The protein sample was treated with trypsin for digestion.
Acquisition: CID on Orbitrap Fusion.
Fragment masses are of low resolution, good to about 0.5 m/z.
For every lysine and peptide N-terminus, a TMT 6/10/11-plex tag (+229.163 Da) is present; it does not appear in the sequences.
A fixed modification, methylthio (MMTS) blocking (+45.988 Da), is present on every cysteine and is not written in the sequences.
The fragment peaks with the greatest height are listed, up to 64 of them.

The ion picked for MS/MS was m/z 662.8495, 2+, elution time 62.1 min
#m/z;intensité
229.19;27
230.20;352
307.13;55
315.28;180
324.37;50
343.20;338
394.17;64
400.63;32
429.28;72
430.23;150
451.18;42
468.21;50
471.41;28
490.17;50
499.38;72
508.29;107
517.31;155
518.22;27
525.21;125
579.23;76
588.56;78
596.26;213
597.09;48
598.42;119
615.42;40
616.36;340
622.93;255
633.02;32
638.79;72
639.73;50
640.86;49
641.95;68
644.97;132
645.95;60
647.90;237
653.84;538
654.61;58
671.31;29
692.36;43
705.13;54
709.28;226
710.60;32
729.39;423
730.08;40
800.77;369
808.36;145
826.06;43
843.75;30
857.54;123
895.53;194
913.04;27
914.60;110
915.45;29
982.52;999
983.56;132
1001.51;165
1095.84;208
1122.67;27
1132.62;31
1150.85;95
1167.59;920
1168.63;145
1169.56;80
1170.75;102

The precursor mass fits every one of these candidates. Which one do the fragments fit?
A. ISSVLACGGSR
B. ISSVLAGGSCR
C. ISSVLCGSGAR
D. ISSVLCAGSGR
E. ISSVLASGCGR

Best fit: B
Per candidate, the matched b and y ions number 13 for A, 18 for B, 11 for C, 11 for D and 13 for E.

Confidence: very high
Annotated peaks:
y4: 468.21
y5: 525.21
y6: 596.26
y7: 709.28
y8: 808.36
y9: 895.53
y10: 982.52
b1: 343.20
b2: 430.23
b3: 517.31
b4: 616.36
b5: 729.39
b7: 857.54
b8: 914.60
b9: 1001.51
y2-17: 307.13
y3-17: 394.17
y4-17: 451.18
y6-17: 579.23
y7-17: 692.36
b3-18: 499.38
b4-18: 598.42
b10-18: 1132.62
a1: 315.28
a10: 1122.67
precursor-18^2: 653.84
b3 isotope: 518.22
y6 isotope: 597.09
b8 isotope: 915.45